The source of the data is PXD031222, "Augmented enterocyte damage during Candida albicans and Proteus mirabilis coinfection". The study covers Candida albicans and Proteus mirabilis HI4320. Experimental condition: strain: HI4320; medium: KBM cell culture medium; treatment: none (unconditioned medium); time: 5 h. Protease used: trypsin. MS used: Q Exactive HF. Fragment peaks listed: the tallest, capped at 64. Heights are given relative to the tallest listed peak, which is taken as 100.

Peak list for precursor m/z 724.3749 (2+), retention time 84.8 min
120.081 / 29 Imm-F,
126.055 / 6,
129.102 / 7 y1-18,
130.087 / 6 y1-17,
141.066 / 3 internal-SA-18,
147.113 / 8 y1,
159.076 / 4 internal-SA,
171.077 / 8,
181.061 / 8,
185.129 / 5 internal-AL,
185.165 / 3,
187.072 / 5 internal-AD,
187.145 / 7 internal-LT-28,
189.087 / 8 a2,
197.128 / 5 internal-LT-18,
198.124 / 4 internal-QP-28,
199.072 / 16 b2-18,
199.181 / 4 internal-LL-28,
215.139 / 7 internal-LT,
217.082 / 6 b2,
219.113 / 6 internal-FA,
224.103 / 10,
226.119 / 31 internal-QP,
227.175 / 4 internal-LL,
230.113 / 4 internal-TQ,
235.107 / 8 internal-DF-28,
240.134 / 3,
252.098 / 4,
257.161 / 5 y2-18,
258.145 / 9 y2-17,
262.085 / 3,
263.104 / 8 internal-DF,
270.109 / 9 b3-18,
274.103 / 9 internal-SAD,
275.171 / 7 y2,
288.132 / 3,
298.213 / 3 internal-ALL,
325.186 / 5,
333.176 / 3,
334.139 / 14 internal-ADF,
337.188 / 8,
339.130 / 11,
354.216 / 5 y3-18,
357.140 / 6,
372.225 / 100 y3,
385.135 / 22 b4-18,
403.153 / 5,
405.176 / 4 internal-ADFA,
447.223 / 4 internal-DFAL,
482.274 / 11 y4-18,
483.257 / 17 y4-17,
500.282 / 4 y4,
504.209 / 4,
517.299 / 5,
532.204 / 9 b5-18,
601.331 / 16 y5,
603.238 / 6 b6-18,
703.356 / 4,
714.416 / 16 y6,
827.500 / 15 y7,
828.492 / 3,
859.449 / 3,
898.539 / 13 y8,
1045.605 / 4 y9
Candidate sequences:
1. ESADFALLTQPQK (almost certain)
Mods: none; Molecular formula: C64H102N16O22; Mass error: -0.1 ppm; Intensity explained: 82%; Protein: oligopeptidase A (prlC, B4F015); Neutral mass: 1446.735 Da; Order not shown by the fragments: E1-S2, A3-D4